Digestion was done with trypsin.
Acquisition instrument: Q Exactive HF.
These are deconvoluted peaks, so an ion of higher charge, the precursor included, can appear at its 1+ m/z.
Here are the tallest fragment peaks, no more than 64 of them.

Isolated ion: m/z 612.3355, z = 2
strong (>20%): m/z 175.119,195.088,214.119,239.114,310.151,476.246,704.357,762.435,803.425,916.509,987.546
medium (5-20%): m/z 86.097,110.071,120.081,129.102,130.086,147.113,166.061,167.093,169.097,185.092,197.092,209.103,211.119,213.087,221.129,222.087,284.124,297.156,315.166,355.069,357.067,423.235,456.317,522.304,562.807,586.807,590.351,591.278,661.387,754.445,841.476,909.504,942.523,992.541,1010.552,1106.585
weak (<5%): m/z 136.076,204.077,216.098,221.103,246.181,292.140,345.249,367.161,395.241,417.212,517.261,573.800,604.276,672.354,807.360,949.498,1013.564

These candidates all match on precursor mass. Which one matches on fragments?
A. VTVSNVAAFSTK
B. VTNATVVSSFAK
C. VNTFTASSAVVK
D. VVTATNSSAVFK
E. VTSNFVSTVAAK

Candidate C: VNTFTASSAVVK.

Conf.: 0.99
Peak identities:
147.113: y1 +K
246.181: y2 +V
345.249: y3 +V
590.351: y6 +SSA
661.387: y7 +A
762.435: y8 +T
909.504: y9 +F
1010.552: y10 +T
562.807: y11²⁺ +N
214.119: b2 +VN
315.166: b3 +T
129.102: y1-H2O
130.086: y1-NH3
992.541: y10-H2O
1106.585: y11-H2O
197.092: b2-NH3
297.156: b3-H2O
120.081: imm F